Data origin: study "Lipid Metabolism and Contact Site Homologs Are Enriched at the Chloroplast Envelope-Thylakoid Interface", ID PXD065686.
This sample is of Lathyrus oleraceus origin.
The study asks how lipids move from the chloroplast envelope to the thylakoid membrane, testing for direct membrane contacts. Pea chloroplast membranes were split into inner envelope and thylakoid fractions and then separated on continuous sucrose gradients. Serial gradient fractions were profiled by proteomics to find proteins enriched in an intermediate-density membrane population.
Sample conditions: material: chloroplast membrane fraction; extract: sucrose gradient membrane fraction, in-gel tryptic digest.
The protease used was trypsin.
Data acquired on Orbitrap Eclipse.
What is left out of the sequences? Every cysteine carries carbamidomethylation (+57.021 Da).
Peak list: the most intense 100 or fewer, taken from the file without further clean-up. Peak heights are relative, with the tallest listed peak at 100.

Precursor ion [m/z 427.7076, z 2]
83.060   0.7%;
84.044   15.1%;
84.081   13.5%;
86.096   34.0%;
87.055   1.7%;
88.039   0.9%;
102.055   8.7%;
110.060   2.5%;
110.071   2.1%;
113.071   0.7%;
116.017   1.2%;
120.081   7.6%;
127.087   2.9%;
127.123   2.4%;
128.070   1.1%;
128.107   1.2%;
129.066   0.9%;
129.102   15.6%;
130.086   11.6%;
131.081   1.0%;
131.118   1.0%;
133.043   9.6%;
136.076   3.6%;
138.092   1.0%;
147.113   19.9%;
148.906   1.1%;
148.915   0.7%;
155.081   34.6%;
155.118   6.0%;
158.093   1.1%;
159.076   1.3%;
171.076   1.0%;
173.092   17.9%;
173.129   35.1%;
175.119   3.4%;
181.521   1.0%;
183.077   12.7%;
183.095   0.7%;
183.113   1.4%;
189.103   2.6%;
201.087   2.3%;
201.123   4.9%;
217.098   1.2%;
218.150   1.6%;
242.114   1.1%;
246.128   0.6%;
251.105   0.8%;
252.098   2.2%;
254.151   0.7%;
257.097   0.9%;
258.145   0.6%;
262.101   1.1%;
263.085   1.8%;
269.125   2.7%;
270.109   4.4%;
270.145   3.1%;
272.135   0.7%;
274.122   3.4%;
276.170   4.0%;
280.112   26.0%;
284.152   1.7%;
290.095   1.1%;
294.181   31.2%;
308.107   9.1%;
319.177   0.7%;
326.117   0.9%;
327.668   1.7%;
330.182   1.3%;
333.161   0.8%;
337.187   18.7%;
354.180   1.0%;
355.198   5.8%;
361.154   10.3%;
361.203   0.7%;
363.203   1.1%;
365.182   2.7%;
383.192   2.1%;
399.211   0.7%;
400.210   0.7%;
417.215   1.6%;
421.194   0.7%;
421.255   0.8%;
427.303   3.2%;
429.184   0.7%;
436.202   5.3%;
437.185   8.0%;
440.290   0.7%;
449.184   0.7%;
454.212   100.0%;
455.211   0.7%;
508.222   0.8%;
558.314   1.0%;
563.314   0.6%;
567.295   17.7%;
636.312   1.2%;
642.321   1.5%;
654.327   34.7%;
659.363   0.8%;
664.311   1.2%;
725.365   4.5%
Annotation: 147.113 y1, 294.181 y2, 454.212 y3, 567.295 y4, 284.152 y4(2+), 654.327 y5, 327.668 y5(2+), 725.365 y6, 201.087 b2, 129.102 y1-H2O, 130.086 y1-NH3, 276.170 y2-H2O, 436.202 y3-H2O, 437.185 y3-NH3, 636.312 y5-H2O, 354.180 y6-H2O(2+), 183.077 b2-H2O, 270.109 b3-H2O, 383.192 b4-H2O, 102.055 a1, 173.092 a2, 131.081 internal-AS-CO, 159.076 internal-AS, 173.129 internal-SI-CO, 183.113 internal-SI-H2O, 201.123 internal-SI, 246.128 internal-IC-CO, 274.122 internal-IC, 280.112 internal-CF-CO, 308.107 internal-CF, 361.154 internal-SIC, 421.194 internal-ICF, 508.222 internal-SICF, 84.044 imm. E-H2O, 84.081 imm. K-NH3, 86.096 imm. L/I, 120.081 imm. F, 133.043 imm. C(cam), 455.211 y3 isotope
Leading candidate: EASICFK - very strong
PTMs: only the fixed ones | Precursor mass error: +0.3 ppm | Share of listed intensity explained: 77% | Backbone bonds with an ion: 6 of 6 | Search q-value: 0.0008 | From protein: DNA-directed RNA polymerase subunit alpha (rpoA, P13911) | Location: 105-111 | Neutral mass: 853.401 Da | Residues the ladder does not order: none